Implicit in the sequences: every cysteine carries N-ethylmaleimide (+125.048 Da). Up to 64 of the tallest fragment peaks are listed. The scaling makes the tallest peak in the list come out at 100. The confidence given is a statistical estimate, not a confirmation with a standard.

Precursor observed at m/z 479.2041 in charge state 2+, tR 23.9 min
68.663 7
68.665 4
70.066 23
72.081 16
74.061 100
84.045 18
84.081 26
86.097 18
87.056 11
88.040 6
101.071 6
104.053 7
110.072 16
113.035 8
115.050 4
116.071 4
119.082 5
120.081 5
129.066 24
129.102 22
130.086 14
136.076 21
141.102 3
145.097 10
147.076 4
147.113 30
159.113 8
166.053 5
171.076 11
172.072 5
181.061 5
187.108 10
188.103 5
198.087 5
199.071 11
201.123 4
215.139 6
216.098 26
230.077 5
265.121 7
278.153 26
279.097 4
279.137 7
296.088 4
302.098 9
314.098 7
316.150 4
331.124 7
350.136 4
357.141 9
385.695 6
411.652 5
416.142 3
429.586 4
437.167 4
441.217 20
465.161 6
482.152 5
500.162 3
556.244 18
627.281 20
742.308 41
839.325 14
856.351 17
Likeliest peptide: TNDADYMK
Confidence: 0.99
Mods: none | Formula: C39H60N10O16S | Calculated mass: 956.3909 Da | Mass error: +2.8 ppm | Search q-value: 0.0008 | Source protein: Glutamate dehydrogenase (gdh-1, Q23621) | Observed mass: 956.394 Da
Ion assignments:
74.061  a1
84.081  imm(K-NH3)
87.056  imm(N)
88.040  imm(D)
104.053  imm(M)
129.102  y1-H2O
130.086  y1-NH3
136.076  imm(Y)
147.113  y1
188.103  a2
198.087  b2-H2O
199.071  b2-NH3
216.098  b2
230.077  ND internal
278.153  y2
279.097  DY internal
302.098  DAD internal
314.098  b3-NH3
331.124  b3
350.136  ADY internal
416.142  NDAD internal
441.217  y3
465.161  DADY internal
500.162  b5-NH3
556.244  y4
627.281  y5
742.308  y6
839.325  y7-NH3
856.351  y7

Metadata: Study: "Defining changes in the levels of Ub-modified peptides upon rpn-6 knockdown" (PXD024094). The sample was obtained from Caenorhabditis elegans. Sample details: material: whole worms; genotype: wild type; time: day 5 of adulthood; extract: diGly (K-ε-GG) peptide enrichment; treatment: vector RNAi (control). The proteins were cleaved with trypsin. For these measurements the instrument was Q Exactive HF and fragmentation was done by HCD.